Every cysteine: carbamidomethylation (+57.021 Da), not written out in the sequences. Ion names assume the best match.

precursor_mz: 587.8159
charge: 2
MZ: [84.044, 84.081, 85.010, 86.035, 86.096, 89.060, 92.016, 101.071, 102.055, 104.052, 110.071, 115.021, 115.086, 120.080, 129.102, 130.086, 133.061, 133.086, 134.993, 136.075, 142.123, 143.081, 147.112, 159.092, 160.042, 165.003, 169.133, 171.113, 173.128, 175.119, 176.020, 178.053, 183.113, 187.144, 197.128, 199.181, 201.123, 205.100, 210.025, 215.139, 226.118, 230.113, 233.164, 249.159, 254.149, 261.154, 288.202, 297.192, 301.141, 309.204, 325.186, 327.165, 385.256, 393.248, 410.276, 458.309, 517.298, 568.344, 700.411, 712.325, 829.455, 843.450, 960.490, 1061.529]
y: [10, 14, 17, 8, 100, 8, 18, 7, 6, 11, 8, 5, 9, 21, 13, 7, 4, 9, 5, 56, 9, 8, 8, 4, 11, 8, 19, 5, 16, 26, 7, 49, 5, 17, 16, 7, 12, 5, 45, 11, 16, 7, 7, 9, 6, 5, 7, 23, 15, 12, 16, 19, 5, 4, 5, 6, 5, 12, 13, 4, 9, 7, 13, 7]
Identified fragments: 175.119 -> y1, 288.202 -> y2, 458.309 -> y4, 700.411 -> y6, 829.455 -> y7, 960.490 -> y8, 1061.529 -> y9, 215.139 -> b2, 197.128 -> b2-H2O, 187.144 -> a2, 84.044 -> imm E-H2O, 86.096 -> imm L/I, 101.071 -> imm Q, 102.055 -> imm E, 104.052 -> imm M
Call: ITMENQGILR
Posterior probability: 0.99
Modified residues: none | Formula: C49H87N15O16S | Precursor mass error: -0.3 ppm | Share of listed intensity explained: 30% | Backbone bonds with an ion: 7 of 9 | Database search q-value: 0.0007 | Species: Mus musculus | Measured neutral mass: 1173.617 Da | Order taken from the database: N5-Q6, G7-I8

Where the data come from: The origin of the sample is Mus musculus. The sample: strain: C57BL/6J; material: testis; time: 8 weeks of age; extract: calmodulin immunoprecipitation eluate. Digestion protease: trypsin. Instrument of acquisition: Q Exactive HF. Processing: isotope clusters collapsed and converted to charge 1; other peaks left as measured.